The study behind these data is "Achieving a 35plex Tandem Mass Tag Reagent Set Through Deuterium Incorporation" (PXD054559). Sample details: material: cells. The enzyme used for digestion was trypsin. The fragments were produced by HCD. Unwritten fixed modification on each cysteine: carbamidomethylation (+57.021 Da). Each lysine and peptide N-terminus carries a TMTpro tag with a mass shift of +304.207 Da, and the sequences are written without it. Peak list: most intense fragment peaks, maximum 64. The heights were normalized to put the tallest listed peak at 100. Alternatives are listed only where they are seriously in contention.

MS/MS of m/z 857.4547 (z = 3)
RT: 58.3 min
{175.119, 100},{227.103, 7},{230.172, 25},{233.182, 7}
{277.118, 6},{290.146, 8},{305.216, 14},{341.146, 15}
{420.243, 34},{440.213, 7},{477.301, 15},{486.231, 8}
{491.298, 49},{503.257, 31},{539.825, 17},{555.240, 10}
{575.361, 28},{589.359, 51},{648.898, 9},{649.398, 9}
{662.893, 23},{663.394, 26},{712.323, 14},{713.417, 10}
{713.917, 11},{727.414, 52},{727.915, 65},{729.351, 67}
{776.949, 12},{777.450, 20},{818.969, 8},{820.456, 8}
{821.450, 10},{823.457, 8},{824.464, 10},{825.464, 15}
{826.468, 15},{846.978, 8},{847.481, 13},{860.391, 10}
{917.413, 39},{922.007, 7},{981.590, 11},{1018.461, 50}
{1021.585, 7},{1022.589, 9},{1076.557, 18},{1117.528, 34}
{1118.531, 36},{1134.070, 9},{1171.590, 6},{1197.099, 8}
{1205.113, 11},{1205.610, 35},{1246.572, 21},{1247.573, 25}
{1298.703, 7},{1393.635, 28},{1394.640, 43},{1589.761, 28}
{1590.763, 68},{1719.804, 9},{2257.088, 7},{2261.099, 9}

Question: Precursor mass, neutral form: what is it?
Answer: The expression (m/z − 1.00728) × 3 evaluates to 2569.342 Da.

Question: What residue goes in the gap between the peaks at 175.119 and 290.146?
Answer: Peak-to-peak difference 115.027; matches aspartate (D), residue mass 115.027.

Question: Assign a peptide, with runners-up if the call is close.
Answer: DKEPVFEVTGMPENVDR, probability 0.99

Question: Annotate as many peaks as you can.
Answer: y1 = 175.119, y2 = 290.146, y4 = 503.257, y6 = 729.351, y7 = 860.391, y8 = 917.413, y9 = 1018.461, y10 = 1117.528, y11 = 1246.572, y12 = 1393.635, y14 = 1589.761, b1 = 420.243, b3 = 981.590, b3^2 = 491.298, b4^2 = 539.825, b5^2 = 589.359, b6^2 = 662.893, b7^2 = 727.414, b8^2 = 776.949, y4-NH3 = 486.231, y6-NH3 = 712.323, b10-H2O^2 = 846.978, internal-EP = 227.103, internal-FE = 277.118, internal-PEN = 341.146, internal-PENV = 440.213, internal-PENVD = 555.240, tag ion = 305.216, b6^2 M+1 = 663.394, b7^2 M+1 = 727.915, b8^2 M+1 = 777.450, b10-H2O^2 M+1 = 847.481, y10 M+1 = 1118.531, y11 M+1 = 1247.573, y12 M+1 = 1394.640

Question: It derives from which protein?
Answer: RNA-binding E3 ubiquitin-protein ligase MEX3C (MEX3C, Q5U5Q3), residues 366 to 382 (other genes whose proteins hold it: 1).

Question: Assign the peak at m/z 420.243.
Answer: m/z 420.243, ion b1, the first residue (D), charge 1+.

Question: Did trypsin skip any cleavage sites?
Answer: The missed-cleavage count is 1, with no cut after K2.

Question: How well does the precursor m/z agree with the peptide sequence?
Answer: The calculated value is m/z 857.4521, and the resulting error is +3.1 ppm.